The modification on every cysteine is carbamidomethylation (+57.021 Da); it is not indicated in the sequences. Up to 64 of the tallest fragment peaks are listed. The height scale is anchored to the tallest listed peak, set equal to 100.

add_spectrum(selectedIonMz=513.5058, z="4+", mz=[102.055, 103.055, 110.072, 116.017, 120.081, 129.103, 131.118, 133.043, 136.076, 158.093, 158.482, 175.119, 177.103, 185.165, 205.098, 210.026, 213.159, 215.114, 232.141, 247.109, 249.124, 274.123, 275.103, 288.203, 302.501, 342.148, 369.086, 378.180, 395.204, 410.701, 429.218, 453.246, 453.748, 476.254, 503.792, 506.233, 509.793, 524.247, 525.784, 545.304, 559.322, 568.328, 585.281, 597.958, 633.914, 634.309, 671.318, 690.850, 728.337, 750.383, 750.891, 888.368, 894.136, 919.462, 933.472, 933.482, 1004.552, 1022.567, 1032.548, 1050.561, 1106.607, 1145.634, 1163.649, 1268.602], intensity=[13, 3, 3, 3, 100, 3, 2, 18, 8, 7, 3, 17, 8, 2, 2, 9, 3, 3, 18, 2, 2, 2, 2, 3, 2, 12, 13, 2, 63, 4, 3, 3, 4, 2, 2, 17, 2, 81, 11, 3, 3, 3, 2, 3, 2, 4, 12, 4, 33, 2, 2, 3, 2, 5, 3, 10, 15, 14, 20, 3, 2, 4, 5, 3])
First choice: EGTLHKGDIVLCGFEYGR - 0.99
Mods: only the fixed ones; Chemical formula: C90H139N25O28S; Monoisotopic mass: 2049.9942 Da; Precursor error: -0.1 ppm; Source protein: Translation initiation factor IF-2 (infB, P0A706); Location: 588-605; Protein's organism: Escherichia coli; Order not fixed by the main ion series: E1-I9
Peak assignments:
120.081	F immonium
524.247	y4
395.204	y3
728.337	y6
1032.548	b10-H2O
133.043	C(cam) immonium
232.141	y2
175.119	y1
506.233	y4-H2O
1022.567	a10
102.055	a1
671.318	y5
525.784	b10^2+
933.482	b9-H2O
136.076	Y immonium
177.103	internal-GF-CO
158.093	y1-NH3
1163.649	b11
410.701	b8-H2O^2+
690.850	b13^2+
1145.634	b11-H2O
213.159	internal-IV
215.114	y2-NH3
888.368	y7
1050.561	b10
110.072	H immonium
378.180	y3-NH3
274.123	internal-LC
205.098	internal-GF
476.254	b9^2+
185.165	internal-IV-CO

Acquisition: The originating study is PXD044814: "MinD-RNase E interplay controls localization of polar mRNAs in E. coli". organism=Escherichia coli. Sample conditions: strain: chi1488 (minicell-producing); material: minicells (cell poles); extract: anti-GFP pull-down of MS2-GFP-bound RNA, on-bead tryptic digest. The peptides come from proteins digested with trypsin. The instrument in this experiment was Q Exactive Plus. These are deconvoluted peaks, so an ion of higher charge, the precursor included, can appear at its 1+ m/z.